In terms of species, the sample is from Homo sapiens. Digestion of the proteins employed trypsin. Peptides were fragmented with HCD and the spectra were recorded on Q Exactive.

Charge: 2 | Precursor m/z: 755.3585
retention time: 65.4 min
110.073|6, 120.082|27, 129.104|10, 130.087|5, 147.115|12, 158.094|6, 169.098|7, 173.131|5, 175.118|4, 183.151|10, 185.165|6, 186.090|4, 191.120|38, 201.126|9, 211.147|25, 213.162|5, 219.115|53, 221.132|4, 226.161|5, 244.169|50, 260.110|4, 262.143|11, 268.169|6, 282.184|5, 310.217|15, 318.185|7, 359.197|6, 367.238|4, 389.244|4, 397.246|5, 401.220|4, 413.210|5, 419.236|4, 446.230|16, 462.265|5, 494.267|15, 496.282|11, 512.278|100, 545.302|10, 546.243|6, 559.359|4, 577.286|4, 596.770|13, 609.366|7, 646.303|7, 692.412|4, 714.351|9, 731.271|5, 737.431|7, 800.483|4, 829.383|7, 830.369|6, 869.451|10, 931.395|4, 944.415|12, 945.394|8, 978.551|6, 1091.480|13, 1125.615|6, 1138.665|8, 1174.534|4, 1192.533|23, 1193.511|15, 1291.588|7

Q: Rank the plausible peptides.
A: AFVTFDDHDTVDK
Probability correct: 0.99
Alternative assignments: n/a

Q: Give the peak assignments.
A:
147.115 → y1
262.143 → y2
462.265 → y4
577.286 → y5
714.351 → y6
829.383 → y7
944.415 → y8
1091.480 → y9
546.243 → y9^2+
1192.533 → y10
596.770 → y10^2+
1291.588 → y11
646.303 → y11^2+
219.115 → b2
318.185 → b3
419.236 → b4
129.104 → y1-H2O
130.087 → y1-NH3
1174.534 → y10-H2O
401.220 → b4-H2O
191.120 → a2
110.073 → immonium H
120.082 → immonium F

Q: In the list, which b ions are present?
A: b2, b3 and b4.

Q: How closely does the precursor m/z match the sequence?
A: +16.0 ppm, based on a calculated m/z of 755.3464.